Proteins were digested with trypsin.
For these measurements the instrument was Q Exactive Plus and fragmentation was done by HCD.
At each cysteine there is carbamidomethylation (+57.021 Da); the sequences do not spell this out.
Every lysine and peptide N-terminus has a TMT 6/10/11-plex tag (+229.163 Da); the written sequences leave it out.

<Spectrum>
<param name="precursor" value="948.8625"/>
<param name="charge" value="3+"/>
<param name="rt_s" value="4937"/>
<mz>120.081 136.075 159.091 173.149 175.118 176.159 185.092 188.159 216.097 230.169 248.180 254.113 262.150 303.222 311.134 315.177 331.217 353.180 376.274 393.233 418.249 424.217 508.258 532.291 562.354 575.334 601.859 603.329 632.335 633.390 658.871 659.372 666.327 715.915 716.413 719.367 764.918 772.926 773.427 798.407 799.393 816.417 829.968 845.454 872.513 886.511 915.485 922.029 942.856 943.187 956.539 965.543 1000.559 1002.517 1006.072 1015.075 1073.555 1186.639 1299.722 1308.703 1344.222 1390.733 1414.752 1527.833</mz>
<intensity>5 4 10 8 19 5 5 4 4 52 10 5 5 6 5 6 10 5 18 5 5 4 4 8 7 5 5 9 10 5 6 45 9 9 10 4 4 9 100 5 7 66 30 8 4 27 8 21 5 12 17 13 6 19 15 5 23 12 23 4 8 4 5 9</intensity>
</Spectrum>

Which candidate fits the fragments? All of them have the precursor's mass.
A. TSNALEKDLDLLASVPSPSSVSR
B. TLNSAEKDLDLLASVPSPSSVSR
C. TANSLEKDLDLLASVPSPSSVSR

TSNALEKDLDLLASVPSPSSVSR (A).

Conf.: high
Ions assigned:
y1: 175.118
y2: 262.150
y6: 632.335
y7: 719.367
y8: 816.417
y9: 915.485
y10: 1002.517
y11: 1073.555
y12: 1186.639
y13: 1299.722
y14: 1414.752
y15: 1527.833
y17²⁺: 1000.559
b1: 331.217
b2: 418.249
b3: 532.291
b4: 603.329
b5: 716.413
b6: 845.454
b7²⁺: 601.859
b8²⁺: 659.372
b9²⁺: 715.915
b10²⁺: 773.427
b11²⁺: 829.968
b12²⁺: 886.511
b13²⁺: 922.029
b14²⁺: 965.543
b15²⁺: 1015.075
y8-H2O: 798.407
y8-NH3: 799.393
b10-NH3²⁺: 764.918
b14-H2O²⁺: 956.539
b15-H2O²⁺: 1006.072
a1: 303.222
a4: 575.334
prec-H2O³⁺: 942.856
prec-NH3³⁺: 943.187
internal PS: 185.092
intact tag: 230.169